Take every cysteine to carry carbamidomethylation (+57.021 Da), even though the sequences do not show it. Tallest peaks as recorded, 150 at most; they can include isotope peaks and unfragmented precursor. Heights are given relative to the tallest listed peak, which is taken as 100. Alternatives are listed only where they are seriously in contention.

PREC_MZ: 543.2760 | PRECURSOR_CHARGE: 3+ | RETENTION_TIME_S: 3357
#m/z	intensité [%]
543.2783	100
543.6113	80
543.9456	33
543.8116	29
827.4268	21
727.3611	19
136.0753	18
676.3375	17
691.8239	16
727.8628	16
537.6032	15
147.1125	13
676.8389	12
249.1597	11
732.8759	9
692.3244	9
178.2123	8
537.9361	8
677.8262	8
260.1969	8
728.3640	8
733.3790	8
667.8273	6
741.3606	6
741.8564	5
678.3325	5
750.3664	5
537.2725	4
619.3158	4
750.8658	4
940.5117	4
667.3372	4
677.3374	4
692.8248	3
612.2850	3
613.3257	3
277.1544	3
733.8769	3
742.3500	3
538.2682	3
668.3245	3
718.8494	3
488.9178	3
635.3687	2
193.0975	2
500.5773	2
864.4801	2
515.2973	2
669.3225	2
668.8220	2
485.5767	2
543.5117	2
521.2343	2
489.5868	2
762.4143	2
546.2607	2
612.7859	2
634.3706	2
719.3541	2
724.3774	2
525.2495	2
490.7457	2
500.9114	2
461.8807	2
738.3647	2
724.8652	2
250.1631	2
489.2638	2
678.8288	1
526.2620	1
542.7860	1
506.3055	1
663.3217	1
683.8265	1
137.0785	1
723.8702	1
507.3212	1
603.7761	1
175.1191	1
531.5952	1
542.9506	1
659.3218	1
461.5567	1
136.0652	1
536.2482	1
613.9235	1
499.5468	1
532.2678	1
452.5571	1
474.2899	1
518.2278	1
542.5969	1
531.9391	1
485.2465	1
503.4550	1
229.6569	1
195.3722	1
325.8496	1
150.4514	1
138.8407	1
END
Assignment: YLNKEIQNAVNGVK with a calcium ion in place of two protons (+37.947 Da) (unlocalised)
Confidence in the match: highly likely
Also possible: none in contention
Protein match: Clusterin (CLU, A0A5F7ZJ02)
Protein positions: 81-94
Species: Macaca mulatta
Peaks accounted for: y1 = 147.1125, y11^2+ = 619.3158, y12^2+ = 676.3375, y13^2+ = 732.8759, b2 = 277.1544, b8^2+ = 521.2343, b11^2+ = 663.3217, b12^2+ = 691.8239, b13^2+ = 741.3606, y10-H2O^2+ = 546.2607, y12-H2O^2+ = 667.3372, y12-NH3^2+ = 667.8273, y13-H2O^2+ = 723.8702, y13-NH3^2+ = 724.3774, a2 = 249.1597, precursor-H2O^3+ = 537.2725, precursor-NH3^3+ = 537.6032, precursor^3+ = 543.2783, Imm-Y = 136.0753, Imm-Y iso1 = 137.0785, a2 iso1 = 250.1631, precursor-NH3^3+ iso1 = 537.9361, precursor-NH3^3+ iso2 = 538.2682, precursor^3+ iso1 = 543.6113, precursor^3+ iso2 = 543.9456, y12-NH3^2+ iso1 = 668.3245, y12-NH3^2+ iso2 = 668.8220, y12-NH3^2+ iso3 = 669.3225, y12^2+ iso1 = 676.8389, y12^2+ iso2 = 677.3374, b12^2+ iso1 = 692.3244, b12^2+ iso2 = 692.8248, y13^2+ iso1 = 733.3790, y13^2+ iso2 = 733.8769, b13^2+ iso1 = 741.8564

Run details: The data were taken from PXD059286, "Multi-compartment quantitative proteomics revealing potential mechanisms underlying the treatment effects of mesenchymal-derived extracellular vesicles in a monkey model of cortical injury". Organism: Macaca mulatta. Sample details: material: depleted plasma; health: cortical injury of primary motor cortex; time: 14 days after injury (before second infusion). Proteins were cut into peptides with trypsin. Instrument: Orbitrap Fusion Lumos; fragmentation: HCD.